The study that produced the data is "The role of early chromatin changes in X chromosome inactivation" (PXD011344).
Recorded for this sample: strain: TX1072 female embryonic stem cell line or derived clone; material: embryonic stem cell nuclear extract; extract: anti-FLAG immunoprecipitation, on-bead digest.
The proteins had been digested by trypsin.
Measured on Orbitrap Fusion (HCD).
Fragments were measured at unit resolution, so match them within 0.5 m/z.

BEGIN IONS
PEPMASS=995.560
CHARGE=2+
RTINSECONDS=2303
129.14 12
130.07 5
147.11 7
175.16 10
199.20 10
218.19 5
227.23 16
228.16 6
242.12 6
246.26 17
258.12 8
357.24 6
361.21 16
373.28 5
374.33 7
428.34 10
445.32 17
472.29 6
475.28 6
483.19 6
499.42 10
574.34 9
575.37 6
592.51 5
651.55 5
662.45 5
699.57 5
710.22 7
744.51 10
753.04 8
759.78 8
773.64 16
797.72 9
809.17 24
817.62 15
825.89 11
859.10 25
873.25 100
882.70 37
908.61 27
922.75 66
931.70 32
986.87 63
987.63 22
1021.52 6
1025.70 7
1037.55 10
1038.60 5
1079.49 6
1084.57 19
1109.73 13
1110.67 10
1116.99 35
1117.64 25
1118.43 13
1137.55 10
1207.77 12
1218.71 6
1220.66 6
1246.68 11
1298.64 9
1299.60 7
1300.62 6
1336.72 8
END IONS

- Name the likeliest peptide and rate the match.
  1. LLLGQEEGLRHGLEAQVK (prob. 99%)

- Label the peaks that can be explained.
  147.11: y1
246.26: y2
374.33: y3
445.32: y4
574.34: y5
744.51: y7
1037.55: y9
1207.77: y11
1336.72: y12
797.72: y14²⁺
825.89: y15²⁺
882.70: y16²⁺
227.23: b2
1109.73: b10
1246.68: b11
773.64: b14²⁺
809.17: b15²⁺
873.25: b16²⁺
922.75: b17²⁺
129.14: y1-H2O
357.24: y3-NH3
428.34: y4-NH3
199.20: a2
1218.71: a11
986.87: precursor-H2O²⁺
1038.60: y9 M+1
1110.67: b10 M+1

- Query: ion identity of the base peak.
  m/z 873.25 represents b16²⁺, namely the first 16 residues (LLLGQEEGLRHGLEAQ), charge 2+.

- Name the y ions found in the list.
  y1, y2, y3, y4, y5, y7, y9, y11, y12, y14, y15 and y16.

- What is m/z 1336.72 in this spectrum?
  That peak, m/z 1336.72, is y12: the last 12 residues (EGLRHGLEAQVK), charge 1+.

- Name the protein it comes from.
  Cingulin (Cgn, P59242), residues 417 to 434.